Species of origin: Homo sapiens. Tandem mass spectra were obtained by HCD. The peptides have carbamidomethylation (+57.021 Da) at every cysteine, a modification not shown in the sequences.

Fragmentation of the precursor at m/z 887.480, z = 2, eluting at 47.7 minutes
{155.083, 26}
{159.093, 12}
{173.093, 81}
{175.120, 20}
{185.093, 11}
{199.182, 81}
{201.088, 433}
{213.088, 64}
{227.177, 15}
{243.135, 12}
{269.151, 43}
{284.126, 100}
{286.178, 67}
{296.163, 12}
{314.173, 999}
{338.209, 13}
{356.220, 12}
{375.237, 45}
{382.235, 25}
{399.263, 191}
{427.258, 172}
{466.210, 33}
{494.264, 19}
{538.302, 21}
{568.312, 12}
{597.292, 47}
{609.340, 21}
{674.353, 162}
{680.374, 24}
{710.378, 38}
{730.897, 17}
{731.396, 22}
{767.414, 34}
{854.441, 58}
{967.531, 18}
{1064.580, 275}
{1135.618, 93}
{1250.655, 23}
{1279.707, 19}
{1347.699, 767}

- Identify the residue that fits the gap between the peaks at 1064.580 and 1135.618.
  The step is 71.038; alanine (A) has residue mass 71.037 and matches it.

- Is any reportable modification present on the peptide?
  No modifications to list.

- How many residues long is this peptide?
  Peptide length = 17 residues.

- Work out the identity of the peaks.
  175.120,y1 +R
375.237,y3 +SI
538.302,y4 +Y
609.340,y5 +A
680.374,y6 +A
767.414,y7 +S
854.441,y8 +S
967.531,y9 +L
1064.580,y10 +P
1135.618,y11 +A
568.312,y11²⁺
1250.655,y12 +D
1347.699,y13 +P
674.353,y13²⁺
730.897,y14²⁺ +I
201.088,b2 +AE
314.173,b3 +L
427.258,b4 +I
710.378,b7 +PDA
296.163,b3-H2O
173.093,a2
286.178,a3
399.263,a4
185.093,int. PD-CO
199.182,int. LI-CO
213.088,int. PD
227.177,int. LI
243.135,int. EL
284.126,int. PDA
338.209,int. ELI-H2O
356.220,int. ELI
494.264,int. PDAPL
731.396,y14²⁺ iso1

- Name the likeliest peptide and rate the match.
  1) AELIPDAPLSSAAYSIR: 99%

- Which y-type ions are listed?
  y1, y3, y4, y5, y6, y7, y8, y9, y10, y11, y12, y13 and y14.

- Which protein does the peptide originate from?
  Protein FAM3B (FAM3B, P58499), residues 29 to 45.

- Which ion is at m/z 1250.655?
  m/z 1250.655 is due to y12, that is, the last 12 residues (DAPLSSAAYSIR), charge 1+.